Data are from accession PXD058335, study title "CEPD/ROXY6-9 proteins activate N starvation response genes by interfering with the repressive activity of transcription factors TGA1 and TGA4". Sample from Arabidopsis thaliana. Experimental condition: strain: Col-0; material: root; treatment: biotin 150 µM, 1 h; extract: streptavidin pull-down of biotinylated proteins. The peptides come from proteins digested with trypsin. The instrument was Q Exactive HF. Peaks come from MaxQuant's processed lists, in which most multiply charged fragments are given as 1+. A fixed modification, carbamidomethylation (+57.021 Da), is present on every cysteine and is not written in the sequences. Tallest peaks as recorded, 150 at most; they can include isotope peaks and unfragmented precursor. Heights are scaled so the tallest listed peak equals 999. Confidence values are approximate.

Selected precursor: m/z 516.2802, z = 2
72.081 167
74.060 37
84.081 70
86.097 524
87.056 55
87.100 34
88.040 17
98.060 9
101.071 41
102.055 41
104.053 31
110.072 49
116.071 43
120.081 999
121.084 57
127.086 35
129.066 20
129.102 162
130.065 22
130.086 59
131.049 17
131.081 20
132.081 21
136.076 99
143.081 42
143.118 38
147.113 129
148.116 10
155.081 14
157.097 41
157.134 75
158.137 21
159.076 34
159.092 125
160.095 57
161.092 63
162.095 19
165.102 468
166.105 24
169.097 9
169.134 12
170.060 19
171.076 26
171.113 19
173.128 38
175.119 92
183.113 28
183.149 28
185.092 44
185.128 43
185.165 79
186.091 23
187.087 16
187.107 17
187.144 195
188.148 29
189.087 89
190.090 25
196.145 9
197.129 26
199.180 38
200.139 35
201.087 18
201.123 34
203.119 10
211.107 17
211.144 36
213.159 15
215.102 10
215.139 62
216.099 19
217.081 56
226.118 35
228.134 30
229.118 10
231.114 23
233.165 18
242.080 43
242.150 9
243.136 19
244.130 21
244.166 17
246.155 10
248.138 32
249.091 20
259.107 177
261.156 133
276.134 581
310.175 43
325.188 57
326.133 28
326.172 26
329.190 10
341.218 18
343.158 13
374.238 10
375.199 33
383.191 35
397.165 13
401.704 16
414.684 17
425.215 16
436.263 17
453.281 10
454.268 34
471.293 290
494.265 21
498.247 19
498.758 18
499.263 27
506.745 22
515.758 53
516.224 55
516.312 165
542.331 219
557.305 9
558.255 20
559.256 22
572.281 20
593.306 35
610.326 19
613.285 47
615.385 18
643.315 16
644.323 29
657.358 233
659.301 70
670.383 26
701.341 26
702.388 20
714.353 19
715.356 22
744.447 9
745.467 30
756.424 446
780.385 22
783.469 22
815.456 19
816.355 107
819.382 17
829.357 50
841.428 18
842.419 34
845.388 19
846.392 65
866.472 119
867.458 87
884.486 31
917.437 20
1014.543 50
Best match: FQVDAPLNK
Confidence: 0.99
Modifications: none
Chemical formula: C47H74N12O14
Mass error: +1.1 ppm
Explained intensity: 54%
Backbone bonds with an ion: 8 of 8
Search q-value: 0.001
Protein match: 12-oxophytodienoate reductase 1 (OPR1, Q8LAH7)
Observed mass: 1030.546 Da
Order not fixed by the main ion series: none
Fragment ions: 147.113 = y1 +K, 261.156 = y2 +N, 374.238 = y3 +L, 471.293 = y4 +P, 542.331 = y5 +A, 657.358 = y6 +D, 756.424 = y7 +V, 884.486 = y8 +Q, 276.134 = b2 +FQ, 375.199 = b3 +V, 129.102 = y1-18, 130.086 = y1-17, 244.130 = y2-17, 453.281 = y4-18, 454.268 = y4-17, 866.472 = y8-18, 867.458 = y8-17, 259.107 = b2-17, 248.138 = a2, 169.097 = int. AP, 183.149 = int. PL-28, 187.107 = int. VD-28, 200.139 = int. QV-28, 211.144 = int. PL, 215.102 = int. VD, 228.134 = int. QV, 325.188 = int. PLN, 343.158 = int. QVD, 383.191 = int. VDAP, 72.081 = immonium V, 84.081 = immonium K-17, 86.097 = immonium L/I, 87.056 = immonium N, 88.040 = immonium D, 101.071 = immonium Q, 120.081 = immonium F, 87.100 = immonium L/I 13C, 121.084 = immonium F 13C, 148.116 = y1 13C